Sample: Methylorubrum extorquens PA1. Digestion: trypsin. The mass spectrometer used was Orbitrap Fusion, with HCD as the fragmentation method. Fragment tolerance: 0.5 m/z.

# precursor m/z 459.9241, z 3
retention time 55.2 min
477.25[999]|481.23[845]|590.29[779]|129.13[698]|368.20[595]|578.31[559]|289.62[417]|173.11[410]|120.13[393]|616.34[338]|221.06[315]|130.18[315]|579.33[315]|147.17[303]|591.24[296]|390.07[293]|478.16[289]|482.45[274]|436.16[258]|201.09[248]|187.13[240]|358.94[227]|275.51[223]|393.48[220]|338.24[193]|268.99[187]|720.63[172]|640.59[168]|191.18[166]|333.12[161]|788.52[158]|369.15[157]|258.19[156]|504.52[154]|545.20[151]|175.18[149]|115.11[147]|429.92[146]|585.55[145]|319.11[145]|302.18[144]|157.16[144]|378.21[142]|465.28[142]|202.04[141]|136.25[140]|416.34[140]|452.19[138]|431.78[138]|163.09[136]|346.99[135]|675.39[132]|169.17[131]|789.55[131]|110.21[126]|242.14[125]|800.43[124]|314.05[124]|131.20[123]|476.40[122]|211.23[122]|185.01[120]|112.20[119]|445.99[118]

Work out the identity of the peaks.
y5: 477.25
b4: 481.23
y6: 590.29
y1-H2O: 129.13
b3: 368.20
b5: 578.31
b5++: 289.62
b12++: 616.34
y1: 147.17
y6 M+1: 591.24
y4: 390.07
y5 M+1: 478.16
b6++: 338.24
y3: 333.12
b7: 788.52
b3 M+1: 369.15
y2-H2O: 258.19
b6: 675.39
immonium H: 110.21
y8: 800.43

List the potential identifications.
{"MHVLPPLLSGGEK": 0.99}

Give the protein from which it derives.
Cell division ATP-binding protein FtsE (ftsE, A0A2N9AQ83), residues 148 to 160.